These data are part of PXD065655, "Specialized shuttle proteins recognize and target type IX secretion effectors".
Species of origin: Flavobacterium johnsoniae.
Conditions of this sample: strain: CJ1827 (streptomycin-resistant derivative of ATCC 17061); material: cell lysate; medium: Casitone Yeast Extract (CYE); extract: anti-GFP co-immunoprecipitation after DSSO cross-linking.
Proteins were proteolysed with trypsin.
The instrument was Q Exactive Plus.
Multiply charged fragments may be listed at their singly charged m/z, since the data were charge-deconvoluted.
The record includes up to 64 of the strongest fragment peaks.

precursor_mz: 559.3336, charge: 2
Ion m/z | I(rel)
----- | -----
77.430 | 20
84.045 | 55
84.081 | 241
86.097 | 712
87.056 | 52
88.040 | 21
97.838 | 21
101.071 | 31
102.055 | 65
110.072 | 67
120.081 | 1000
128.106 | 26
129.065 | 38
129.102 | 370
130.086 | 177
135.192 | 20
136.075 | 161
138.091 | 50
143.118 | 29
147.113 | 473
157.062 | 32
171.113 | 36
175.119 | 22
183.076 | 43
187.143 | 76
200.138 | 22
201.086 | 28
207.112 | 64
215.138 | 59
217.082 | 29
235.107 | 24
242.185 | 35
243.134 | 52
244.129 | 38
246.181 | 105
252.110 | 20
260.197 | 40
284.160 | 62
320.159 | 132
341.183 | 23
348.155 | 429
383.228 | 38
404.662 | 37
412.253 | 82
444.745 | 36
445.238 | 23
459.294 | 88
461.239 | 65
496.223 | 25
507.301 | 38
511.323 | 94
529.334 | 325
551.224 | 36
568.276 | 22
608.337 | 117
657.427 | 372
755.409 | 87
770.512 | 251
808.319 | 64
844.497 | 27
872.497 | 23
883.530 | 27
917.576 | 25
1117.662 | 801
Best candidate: (fo)-TAFIKPSVVK
Est. probability: 85%
Formula: C53H88N12O14
Precursor mass error: -1.5 ppm
Matched intensity: 79%
Protein: Small ribosomal subunit protein bS21 (rpsU, A5FIL0)
Location: 36-45
Organism: Flavobacterium johnsoniae
Precursor neutral mass: 1116.653 Da
Order not fixed by the main ion series: T1-A2, P6-V8
Marked peaks: K-NH3 immonium (84.081), L/I immonium (86.097), a1 (102.055), F immonium (120.081), y1-H2O (129.102), y1-NH3 (130.086), y1 (147.113), b2-H2O (183.076), b2 (201.086), int(IK) (242.185), y2 (246.181), int(PSV) (284.160), a3 (320.159), b3 (348.155), int(PSVV) (383.228), int(KPSV) (412.253), y8^2 (459.294), b4 (461.239), y5-H2O (511.323), y5 (529.334), y6 (657.427), b7-H2O (755.409), y7 (770.512), y8 (917.576), precursor (1117.662)